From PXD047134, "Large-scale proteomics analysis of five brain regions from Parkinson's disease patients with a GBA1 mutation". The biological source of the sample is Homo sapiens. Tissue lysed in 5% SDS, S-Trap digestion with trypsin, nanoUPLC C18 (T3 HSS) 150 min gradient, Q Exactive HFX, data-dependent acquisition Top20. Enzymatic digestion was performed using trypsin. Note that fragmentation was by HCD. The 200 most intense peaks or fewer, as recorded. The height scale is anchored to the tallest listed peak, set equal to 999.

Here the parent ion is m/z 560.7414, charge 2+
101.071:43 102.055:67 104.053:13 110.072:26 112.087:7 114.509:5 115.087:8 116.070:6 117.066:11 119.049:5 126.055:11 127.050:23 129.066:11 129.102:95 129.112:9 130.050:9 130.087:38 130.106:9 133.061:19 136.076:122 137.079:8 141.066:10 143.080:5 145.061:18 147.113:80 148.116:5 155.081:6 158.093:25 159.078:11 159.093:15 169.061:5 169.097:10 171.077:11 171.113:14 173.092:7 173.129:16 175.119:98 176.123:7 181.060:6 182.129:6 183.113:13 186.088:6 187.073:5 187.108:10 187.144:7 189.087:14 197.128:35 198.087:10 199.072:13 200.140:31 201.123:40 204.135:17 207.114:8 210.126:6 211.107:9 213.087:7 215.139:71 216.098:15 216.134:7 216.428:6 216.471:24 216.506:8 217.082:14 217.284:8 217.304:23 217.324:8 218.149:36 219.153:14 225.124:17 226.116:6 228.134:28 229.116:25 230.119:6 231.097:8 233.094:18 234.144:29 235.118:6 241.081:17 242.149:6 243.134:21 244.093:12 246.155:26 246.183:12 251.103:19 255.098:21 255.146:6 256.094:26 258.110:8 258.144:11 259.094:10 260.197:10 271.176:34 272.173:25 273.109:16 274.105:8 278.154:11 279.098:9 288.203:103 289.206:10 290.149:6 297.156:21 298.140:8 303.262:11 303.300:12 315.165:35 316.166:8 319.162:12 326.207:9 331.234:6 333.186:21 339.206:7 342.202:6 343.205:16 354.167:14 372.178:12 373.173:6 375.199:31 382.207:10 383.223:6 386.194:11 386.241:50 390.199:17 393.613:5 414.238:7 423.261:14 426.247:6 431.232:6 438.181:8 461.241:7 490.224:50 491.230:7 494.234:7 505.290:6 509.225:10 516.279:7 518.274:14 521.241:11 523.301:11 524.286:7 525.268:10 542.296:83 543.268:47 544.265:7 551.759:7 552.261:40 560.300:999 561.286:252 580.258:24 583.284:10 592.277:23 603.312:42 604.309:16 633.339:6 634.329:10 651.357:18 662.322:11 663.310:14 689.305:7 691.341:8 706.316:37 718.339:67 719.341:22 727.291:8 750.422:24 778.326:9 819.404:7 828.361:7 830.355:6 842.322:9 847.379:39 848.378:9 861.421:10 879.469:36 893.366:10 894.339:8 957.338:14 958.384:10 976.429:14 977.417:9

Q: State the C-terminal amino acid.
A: R (arginine).

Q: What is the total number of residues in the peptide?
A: Length: 10 residues.

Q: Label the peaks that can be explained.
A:
175.119 y1
102.055 E immonium
718.339 y6
490.224 y4
603.312 y5
847.379 y7
375.199 y3
246.155 y2
256.094 b3-H2O
158.093 y1-NH3
127.050 b2-H2O
719.341 y6 isotope
145.061 b2
976.429 y8
117.066 a2
129.112 R immonium
848.378 y7 isotope
274.105 b3
112.087 R-NH3 immonium
491.230 y4 isotope
176.123 y1 isotope
830.355 y7-NH3

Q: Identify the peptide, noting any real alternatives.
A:
1. GSEEN[+0.9840]LDEAR - 99%

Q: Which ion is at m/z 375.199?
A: m/z: 375.199 | Ion: y3 | Description: the last 3 residues (EAR), charge 1+